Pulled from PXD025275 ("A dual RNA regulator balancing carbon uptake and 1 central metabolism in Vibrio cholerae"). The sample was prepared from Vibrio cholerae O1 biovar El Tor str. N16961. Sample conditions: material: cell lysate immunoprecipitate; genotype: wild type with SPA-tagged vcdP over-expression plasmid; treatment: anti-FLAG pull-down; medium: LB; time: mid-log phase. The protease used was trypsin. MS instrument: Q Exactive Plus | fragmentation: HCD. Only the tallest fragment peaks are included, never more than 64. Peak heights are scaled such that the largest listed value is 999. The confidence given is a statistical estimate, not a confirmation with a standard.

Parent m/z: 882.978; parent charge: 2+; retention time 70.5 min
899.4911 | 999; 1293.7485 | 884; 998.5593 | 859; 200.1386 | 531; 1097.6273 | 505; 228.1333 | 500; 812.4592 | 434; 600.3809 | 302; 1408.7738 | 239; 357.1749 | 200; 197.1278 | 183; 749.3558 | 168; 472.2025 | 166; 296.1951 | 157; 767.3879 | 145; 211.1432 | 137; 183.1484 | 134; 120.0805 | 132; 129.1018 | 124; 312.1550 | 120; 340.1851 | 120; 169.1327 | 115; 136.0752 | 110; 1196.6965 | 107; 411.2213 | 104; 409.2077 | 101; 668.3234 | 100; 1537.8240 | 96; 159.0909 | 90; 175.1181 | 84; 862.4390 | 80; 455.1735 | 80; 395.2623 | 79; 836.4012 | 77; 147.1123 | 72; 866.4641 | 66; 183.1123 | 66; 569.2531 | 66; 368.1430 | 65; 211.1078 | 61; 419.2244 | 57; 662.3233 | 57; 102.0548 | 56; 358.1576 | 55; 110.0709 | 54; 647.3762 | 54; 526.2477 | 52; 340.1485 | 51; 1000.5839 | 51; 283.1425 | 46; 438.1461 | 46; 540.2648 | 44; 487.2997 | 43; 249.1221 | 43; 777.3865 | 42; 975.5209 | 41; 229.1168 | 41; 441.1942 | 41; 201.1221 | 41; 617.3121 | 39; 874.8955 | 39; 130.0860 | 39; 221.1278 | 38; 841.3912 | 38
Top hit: NLEDPVVVSPDLGGVVR 0.99
Molecular formula: C77H129N21O26
Calculated monoisotopic mass: 1763.9418 Da
Backbone bonds with an ion: 11 of 16
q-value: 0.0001
From protein: Ribose-phosphate pyrophosphokinase (prs, Q9KQ22)
Protein positions: 160-176
Species: Vibrio cholerae
Neutral mass: 1763.941 Da
Order taken from the database: N1-L2, P10-D11, G13-V16
Fragment matches: 102.0548 imm. E, 169.1327 int PV-CO, 175.1181 y1, 197.1278 int PV, 200.1386 a2, 201.1221 int DL-CO, 211.1078 b2-NH3, 228.1333 b2, 229.1168 int DL, 296.1951 int PVV, 312.1550 int DPV, 340.1485 b3-NH3, 357.1749 b3, 358.1576 int LED, 395.2623 int PVVV, 411.2213 int DPVV, 441.1942 int EDPV, 455.1735 b4-NH3, 472.2025 b4, 487.2997 y5, 569.2531 b5, 600.3809 y6, 647.3762 y13^2, 668.3234 b6, 767.3879 b7, 812.4592 y8, 866.4641 b8, 899.4911 y9, 998.5593 y10, 1097.6273 y11, 1196.6965 y12, 1293.7485 y13, 1408.7738 y14, 1537.8240 y15